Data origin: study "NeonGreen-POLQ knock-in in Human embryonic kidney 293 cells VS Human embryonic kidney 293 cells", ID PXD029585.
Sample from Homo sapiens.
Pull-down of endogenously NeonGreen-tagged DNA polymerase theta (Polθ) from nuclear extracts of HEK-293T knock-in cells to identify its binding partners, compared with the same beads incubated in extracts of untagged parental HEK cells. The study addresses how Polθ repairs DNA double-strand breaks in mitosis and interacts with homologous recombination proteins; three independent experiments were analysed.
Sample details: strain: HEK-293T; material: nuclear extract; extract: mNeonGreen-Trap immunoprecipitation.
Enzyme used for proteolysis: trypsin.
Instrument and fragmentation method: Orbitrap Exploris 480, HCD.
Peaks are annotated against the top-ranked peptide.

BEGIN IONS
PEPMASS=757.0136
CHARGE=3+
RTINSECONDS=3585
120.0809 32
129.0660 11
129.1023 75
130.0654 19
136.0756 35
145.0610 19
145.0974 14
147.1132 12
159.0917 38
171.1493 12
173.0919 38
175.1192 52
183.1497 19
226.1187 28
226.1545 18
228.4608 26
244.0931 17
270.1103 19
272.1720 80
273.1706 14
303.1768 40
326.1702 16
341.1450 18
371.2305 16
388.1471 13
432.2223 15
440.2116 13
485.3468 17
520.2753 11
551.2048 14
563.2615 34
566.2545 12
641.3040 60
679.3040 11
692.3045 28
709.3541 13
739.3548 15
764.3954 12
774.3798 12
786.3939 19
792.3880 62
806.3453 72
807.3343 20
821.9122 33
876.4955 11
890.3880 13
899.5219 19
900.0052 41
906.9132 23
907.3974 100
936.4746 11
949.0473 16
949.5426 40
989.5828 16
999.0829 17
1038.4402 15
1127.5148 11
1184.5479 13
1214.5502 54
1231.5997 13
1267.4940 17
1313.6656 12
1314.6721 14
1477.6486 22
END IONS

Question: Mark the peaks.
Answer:
175.1192,y1+ +R
303.1768,y2+ +Q
432.2223,y3+ +E
563.2615,y4+ +M
692.3045,y5+ +E
806.3453,y6+ +N
907.3974,y7+ +T
1038.4402,y8+ +M
1267.4940,y10+ +DN
1477.6486,y12+ +PI
145.0610,b2+ +SG
388.1471,b4+ +QD
551.2048,b5+ +Y
679.3040,b6+ +K
792.3880,b7+ +I
1231.5997,b11+
774.3798,b7-H2O+
764.3954,a7+
326.1702,PID internal
440.2116,PIDN internal
520.2753,DYKI internal
136.0756,immonium Y

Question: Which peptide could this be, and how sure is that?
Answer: SGQDYKIPIDNMTNEMEQR
Certainty: 0.99

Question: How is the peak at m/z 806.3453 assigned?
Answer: The ion at m/z 806.3453 is y6+, corresponding to the last 6 residues (NEMEQR), charge 1+.